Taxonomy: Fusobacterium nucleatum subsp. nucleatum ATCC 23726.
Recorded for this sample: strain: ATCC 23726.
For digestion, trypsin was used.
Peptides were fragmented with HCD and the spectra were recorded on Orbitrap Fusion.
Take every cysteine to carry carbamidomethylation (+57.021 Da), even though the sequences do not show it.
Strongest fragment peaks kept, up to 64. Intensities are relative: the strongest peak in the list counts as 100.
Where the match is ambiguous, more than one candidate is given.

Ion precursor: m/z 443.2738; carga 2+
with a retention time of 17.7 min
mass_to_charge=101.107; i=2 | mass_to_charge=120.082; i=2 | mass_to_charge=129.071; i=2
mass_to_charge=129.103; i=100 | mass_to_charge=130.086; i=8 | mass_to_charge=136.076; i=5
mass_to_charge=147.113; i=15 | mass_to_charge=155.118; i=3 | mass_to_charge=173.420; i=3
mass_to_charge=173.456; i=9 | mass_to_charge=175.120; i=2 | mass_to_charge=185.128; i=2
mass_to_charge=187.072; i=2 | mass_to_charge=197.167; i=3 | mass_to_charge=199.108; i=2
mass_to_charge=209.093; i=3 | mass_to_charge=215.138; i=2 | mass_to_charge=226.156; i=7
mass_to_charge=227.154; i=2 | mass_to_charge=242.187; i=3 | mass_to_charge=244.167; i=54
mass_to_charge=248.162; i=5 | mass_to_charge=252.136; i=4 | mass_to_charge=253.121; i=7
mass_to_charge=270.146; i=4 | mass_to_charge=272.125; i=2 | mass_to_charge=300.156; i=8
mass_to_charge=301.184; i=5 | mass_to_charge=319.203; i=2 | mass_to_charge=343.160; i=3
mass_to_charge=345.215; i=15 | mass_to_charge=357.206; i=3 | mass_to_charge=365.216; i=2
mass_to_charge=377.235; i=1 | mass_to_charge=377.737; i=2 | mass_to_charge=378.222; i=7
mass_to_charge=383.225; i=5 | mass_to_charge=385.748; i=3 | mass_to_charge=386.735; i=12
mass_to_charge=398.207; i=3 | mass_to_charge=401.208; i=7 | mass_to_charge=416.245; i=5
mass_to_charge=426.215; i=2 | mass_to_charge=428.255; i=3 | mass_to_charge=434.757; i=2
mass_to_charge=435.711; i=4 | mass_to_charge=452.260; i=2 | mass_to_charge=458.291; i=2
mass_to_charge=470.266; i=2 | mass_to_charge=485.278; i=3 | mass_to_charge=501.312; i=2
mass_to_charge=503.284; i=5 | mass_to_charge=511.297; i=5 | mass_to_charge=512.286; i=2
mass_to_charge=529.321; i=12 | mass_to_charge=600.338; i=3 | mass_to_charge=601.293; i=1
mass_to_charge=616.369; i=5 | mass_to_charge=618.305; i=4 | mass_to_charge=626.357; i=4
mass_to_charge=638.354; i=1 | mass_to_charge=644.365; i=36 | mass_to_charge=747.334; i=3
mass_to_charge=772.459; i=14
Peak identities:
129.103: y1-H2O
244.167: y2
644.365: y6
147.113: y1
345.215: y3
772.459: y7
386.735: y7^2
300.156: int DAI
130.086: y1-NH3
226.156: y2-H2O
378.222: y7-NH3^2
401.208: int DAIT
626.357: y6-H2O
242.187: b2
428.255: b4
434.757: parent-NH3^2
101.107: imm(K)
Candidates, best first:
  IKDAITPK, 0.99
Mods: none; Molecular formula: C40H72N10O12; Share of listed intensity explained: 66%; Backbone bonds with an ion: 6 of 7; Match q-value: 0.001; Protein's organism: Fusobacterium nucleatum; Neutral mass: 884.533 Da